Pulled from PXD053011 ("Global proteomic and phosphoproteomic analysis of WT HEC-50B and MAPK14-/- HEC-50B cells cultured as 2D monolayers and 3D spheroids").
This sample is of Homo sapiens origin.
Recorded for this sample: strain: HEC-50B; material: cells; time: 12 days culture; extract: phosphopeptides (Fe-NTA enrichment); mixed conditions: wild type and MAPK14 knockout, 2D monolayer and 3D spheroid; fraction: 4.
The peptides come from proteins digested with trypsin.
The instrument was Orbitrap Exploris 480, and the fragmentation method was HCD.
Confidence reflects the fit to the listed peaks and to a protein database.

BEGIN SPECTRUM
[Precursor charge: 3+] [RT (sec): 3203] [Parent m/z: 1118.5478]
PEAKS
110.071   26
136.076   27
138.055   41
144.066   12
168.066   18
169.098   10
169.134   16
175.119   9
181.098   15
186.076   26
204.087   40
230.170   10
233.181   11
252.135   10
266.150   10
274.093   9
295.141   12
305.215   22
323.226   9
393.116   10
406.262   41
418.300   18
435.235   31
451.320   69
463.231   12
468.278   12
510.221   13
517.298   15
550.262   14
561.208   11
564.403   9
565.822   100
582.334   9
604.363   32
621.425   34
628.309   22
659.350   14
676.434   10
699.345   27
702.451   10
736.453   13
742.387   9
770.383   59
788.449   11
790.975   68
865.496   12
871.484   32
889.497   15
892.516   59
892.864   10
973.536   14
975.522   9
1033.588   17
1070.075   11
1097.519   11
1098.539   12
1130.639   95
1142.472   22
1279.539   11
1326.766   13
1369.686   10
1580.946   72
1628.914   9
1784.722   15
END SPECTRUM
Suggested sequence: (+304.21)-TPTPSTPGDT(+79.97)QPNT(+79.97)PAPVPPAEDGIK(+304.21) [moderate, 75%]; else (+304.21)-TPTPST(+79.97)PGDTQPNT(+79.97)PAPVPPAEDGIK(+304.21) [very weak, 20%]
Protein match: Chromodomain-helicase-DNA-binding protein 4 (CHD4, Q14839); Position in protein: 1540-1565; Taxon: Homo sapiens; Measured neutral mass: 3352.622 Da
Fragment matches (top candidate):
m/z 266.150: int. PAP
m/z 305.215: intact tag
m/z 393.116: int. PNT(+79.97)
m/z 406.262: b1
m/z 451.320: y1
m/z 510.221: int. PPAED
m/z 517.298: y7^2
m/z 561.208: int. PNT(+79.97)PA
m/z 564.403: y2
m/z 565.822: y8^2
m/z 604.363: b3
m/z 621.425: y3
m/z 736.453: y4
m/z 788.449: b5
m/z 865.496: y5
m/z 871.484: b6-H2O
m/z 889.497: b6
m/z 1033.588: y7
m/z 1130.639: y8
m/z 1326.766: y10
m/z 1369.686: b11-H3PO4